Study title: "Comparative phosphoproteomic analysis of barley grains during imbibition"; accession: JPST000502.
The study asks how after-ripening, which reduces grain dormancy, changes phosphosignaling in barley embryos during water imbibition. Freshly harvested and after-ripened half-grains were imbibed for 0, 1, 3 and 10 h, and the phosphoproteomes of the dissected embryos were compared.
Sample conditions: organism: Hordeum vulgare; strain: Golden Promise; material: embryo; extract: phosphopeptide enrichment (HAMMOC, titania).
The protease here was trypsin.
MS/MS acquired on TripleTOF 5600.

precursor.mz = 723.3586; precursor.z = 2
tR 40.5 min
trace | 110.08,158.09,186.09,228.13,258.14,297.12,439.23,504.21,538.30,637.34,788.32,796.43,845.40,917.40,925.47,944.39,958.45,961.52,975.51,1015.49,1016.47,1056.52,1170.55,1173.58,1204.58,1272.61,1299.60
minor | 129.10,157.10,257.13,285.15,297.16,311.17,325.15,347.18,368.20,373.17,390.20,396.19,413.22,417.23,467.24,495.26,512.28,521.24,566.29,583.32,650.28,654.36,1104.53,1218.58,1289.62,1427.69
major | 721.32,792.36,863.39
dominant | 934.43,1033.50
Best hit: GVANAVAAAAEMNEK - confident, 99%
Mods: none; Calculated mass: 1444.6980 Da; Precursor mass error: +3.2 ppm; Explained intensity: 85%; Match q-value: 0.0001; Order not shown by the fragments: G1-V2
Ion assignments:
y3 390.20
y4 521.24
y5 650.28
y6 721.32
y7 792.36
y8 863.39
y9 934.43
y10 1033.50
y11 1104.53
y12 1218.58
y13 1289.62
b2 157.10
b3 228.13
b5 413.22
b6 512.28
b7 583.32
b8 654.36
b10 796.43
b11 925.47
b12 1056.52
b13 1170.55
b14 1299.60
y2-H2O 258.14
y3-NH3 373.17
y4-NH3 504.21
y9-NH3 917.40
y10-H2O 1015.49
y10-NH3 1016.47
y13-NH3 1272.61
b4-NH3 325.15
b5-NH3 396.19
b6-NH3 495.26
b7-NH3 566.29
b8-NH3 637.34
a2 129.10
internal AN-CO 158.09
internal AN 186.09
internal ANA 257.13
internal VAN 285.15